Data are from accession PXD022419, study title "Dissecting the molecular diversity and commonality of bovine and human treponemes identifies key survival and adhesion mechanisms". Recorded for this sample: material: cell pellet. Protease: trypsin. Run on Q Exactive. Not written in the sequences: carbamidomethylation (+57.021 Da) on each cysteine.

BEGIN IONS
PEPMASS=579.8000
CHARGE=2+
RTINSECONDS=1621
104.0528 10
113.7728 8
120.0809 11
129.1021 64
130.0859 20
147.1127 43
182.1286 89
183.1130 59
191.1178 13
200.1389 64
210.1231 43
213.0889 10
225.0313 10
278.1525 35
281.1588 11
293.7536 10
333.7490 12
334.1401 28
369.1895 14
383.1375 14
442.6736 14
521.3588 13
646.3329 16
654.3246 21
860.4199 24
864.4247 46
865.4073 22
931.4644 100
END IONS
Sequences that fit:
- QVAVDRPDMK (prob. 99%)
Modifications: none
Chemical formula: C48H83N15O16S
Monoisotopic mass: 1157.5863 Da
Precursor mass error: -0.7 ppm
Matched intensity: 59%
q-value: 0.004
Protein match: ATP-dependent zinc metalloprotease FtsH (ftsH, A0AA87TEG4)
Residues: 373-382
Annotation: y8 931.4644, y1-H2O 129.1021, a2 200.1389, b8-NH3 864.4247, b2-H2O 210.1231, y1 147.1127, y2 278.1525, y7 860.4199, y1-NH3 130.0859, y5 646.3329, DRP internal 369.1895, b3-H2O 281.1588, M immonium 104.0528